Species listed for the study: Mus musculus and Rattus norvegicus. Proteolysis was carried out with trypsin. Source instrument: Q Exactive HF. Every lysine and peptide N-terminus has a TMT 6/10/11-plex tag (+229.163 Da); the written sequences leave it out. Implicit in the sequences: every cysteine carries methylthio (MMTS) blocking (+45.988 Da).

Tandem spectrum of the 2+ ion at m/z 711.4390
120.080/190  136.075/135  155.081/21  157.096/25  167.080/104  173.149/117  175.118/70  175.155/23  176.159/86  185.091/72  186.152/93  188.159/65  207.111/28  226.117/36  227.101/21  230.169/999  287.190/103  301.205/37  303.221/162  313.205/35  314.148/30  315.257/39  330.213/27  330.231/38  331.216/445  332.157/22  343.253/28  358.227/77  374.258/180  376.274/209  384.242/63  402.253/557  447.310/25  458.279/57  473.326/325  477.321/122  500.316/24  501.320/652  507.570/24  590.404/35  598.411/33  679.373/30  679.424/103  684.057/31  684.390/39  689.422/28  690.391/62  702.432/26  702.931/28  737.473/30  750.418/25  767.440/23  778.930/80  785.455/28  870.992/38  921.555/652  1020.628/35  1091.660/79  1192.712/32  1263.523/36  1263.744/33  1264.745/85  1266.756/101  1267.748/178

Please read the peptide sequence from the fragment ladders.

Precursor: m/z 711.4390; charge: 2+; neutral mass: 1420.863 Da.

y-ion ladder, read starting at the C-terminus, from H2O plus a proton (19.018):
y1 376.274: +357.256 = K(+229.16)
y2 477.321: +101.047 = T
y3 590.404: +113.083 = L/I
y4 737.473: +147.069 = F
y6 921.555: +184.082 = a gap, perhaps P + S
y7 1020.628: +99.073 = V
y8 1091.660: +71.032 = A
From the final y ion to the whole peptide (MH+): 330.21 = T with the terminal +229.16

b series, N-terminal end first, starting from the mass of a proton (1.007):
b1 331.216: +330.209 = T with the terminal +229.16
b2 402.253: +71.037 = A
b3 501.320: +99.067 = V

Partial sequence: TAV[184.082]FLTK. Any L could be I.

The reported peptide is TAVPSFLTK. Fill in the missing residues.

Gap 184.082 -> PS (184.085)
The peptide's calculated mass is 1420.870 Da.

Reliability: 0.99
Peak assignments: {"imm. F": 120.080, "internal PS-CO": 157.096, "internal PS-H2O": 167.080, "internal PS": 185.091, "cleaved tag": 230.169, "a1": 303.221, "internal PSF-H2O": 314.148, "b1": 331.216, "internal PSF": 332.157, "a2": 374.258, "y1": 376.274, "b2-H2O": 384.242, "b2": 402.253, "a3": 473.326, "y2": 477.321, "b3": 501.320, "y3": 590.404, "parent-H2O²⁺": 702.432, "parent-NH3²⁺": 702.931, "y4": 737.473, "y6": 921.555, "y7": 1020.628, "y8": 1091.660}